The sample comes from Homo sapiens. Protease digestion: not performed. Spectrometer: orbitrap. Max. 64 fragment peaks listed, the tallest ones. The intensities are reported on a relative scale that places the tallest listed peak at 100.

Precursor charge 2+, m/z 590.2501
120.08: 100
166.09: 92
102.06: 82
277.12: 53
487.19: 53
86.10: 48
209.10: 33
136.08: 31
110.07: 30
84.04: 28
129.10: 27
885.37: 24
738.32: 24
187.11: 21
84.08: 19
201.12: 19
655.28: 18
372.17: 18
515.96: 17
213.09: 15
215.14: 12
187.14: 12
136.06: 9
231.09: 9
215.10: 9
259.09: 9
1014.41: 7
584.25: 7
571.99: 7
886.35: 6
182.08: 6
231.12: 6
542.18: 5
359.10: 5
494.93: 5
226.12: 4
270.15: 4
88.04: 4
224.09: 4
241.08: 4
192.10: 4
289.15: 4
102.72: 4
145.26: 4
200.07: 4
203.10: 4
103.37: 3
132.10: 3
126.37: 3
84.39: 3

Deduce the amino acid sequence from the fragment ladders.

The 2+ precursor at m/z 590.2501 corresponds to a neutral mass of 1178.486 Da.

We read the b series from the N-terminus, starting from a proton (1.007):
b2 209.10: +208.09 = possibly A + H (order not shown)
b3 372.17: +163.07 = Y
b4 487.19: +115.02 = D
b5 584.25: +97.06 = P
b6 655.28: +71.03 = A
b8 885.37: +230.09 = possibly E + T, or M + V (order not shown)
b9 1014.41: +129.04 = E
Final b -> MH+ less water: 147.07 = F

These singly charged ions give only part of the sequence: <gap 208.09>YDPA<gap 230.09>EF.

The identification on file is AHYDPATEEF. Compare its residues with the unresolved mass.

AH weighs 208.096, for the gap of 208.09.
TE weighs 230.090, for the gap of 230.09.
Whole peptide: calculated 1178.488 Da, measured 1178.486.

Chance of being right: 0.99
Fragment assignments: immonium E-H2O (84.04), immonium D (88.04), immonium E (102.06), immonium H (110.07), immonium F (120.08), immonium Y (136.08), y1 (166.09), b2 (209.10), internal DP (213.09), internal EE-H2O (241.08), internal EE (259.09), internal PAT (270.15), y2-H2O (277.12), b3 (372.17), b4 (487.19), b5 (584.25), b6 (655.28), b7-H2O (738.32), b8 (885.37), b9 (1014.41)